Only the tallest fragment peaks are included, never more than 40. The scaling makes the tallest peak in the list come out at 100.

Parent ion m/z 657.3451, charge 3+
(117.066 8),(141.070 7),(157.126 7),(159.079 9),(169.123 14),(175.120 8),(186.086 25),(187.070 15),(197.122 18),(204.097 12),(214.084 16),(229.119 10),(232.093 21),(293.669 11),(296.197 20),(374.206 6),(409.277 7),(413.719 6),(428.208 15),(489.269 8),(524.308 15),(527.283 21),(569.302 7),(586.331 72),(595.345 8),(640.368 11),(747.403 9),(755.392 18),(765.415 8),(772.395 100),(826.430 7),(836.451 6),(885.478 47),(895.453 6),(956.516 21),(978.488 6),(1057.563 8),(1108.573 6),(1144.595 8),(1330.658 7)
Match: (cam)-SSPVVIDASTAIDAPSNLR
Est. probability: 0.70
Neutral mass: 1969.013 Da
Annotation:
117.066 → a1
175.120 → y1
187.070 → internal-DA
204.097 → a2
214.084 → b2-H2O
229.119 → internal-ID
232.093 → b2
293.669 → y5++
296.197 → internal-PVV
524.308 → internal-PVVID
527.283 → b5
569.302 → y5-NH3
586.331 → y5
595.345 → internal-PVVIDA
640.368 → b6
755.392 → b7
772.395 → y7
826.430 → b8
885.478 → y8
895.453 → b9-H2O
956.516 → y9
1057.563 → y10
1144.595 → y11
1330.658 → y13

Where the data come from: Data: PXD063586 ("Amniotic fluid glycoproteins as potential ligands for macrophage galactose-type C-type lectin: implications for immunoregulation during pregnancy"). This sample is of Homo sapiens origin. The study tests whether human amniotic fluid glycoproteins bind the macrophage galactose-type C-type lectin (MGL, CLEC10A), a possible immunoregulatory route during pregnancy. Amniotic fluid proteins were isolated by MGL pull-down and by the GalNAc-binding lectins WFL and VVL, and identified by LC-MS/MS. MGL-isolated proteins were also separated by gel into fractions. The sample: material: amniotic fluid. The proteins had been digested by trypsin. Instrument | Orbitrap Exploris 480.